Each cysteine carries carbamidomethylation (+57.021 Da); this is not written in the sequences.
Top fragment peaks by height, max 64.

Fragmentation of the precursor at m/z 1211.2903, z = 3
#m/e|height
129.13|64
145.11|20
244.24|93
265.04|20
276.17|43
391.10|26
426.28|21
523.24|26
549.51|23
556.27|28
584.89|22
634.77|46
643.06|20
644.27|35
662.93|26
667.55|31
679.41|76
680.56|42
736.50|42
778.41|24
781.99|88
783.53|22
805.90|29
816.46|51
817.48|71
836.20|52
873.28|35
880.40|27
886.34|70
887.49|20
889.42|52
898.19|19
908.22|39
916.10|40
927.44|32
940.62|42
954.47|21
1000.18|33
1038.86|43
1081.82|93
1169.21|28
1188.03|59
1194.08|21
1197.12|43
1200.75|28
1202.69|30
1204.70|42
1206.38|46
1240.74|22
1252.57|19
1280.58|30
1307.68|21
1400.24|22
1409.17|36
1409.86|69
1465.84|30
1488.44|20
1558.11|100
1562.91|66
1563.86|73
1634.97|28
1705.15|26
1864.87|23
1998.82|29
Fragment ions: 1465.84: y(14), 1562.91: y(15) +P, 781.99: y(15)^2, 817.48: y(16)^2 +A, 1705.15: y(17) +A, 1081.82: y(22)^2, 1252.57: y(26)^2, 1409.17: y(30)^2, 244.24: b(3) +TAA, 391.10: b(4) +F, 816.46: b(8), 644.27: b(14)^2, 679.41: b(15)^2 +A, 836.20: b(18)^2 +IEA, 1000.18: b(22)^2, 129.13: y(1)-H2O, 145.11: a(2), 1038.86: y(9) or y(33)^3, 1563.86: y(15) M+1
Leading candidate: TAAFKPAEPGSASAAIEAVSAAAPDALGAAYKSEEIAK
Conf.: 90%
Mods: none | Formula: C160H255N41O55 | Error: +2.0 ppm | Intensity explained: 39% | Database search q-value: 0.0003 | Measured neutral mass: 3630.849 Da

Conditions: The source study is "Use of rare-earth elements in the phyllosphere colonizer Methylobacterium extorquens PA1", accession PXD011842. This sample is of Methylorubrum extorquens PA1 origin. Sample conditions: strain: PA1; material: bacterial cells. The protease used was trypsin. MS2 spectra: HCD, acquired on Orbitrap Fusion. Fragments were measured at unit resolution, so match them within 0.5 m/z.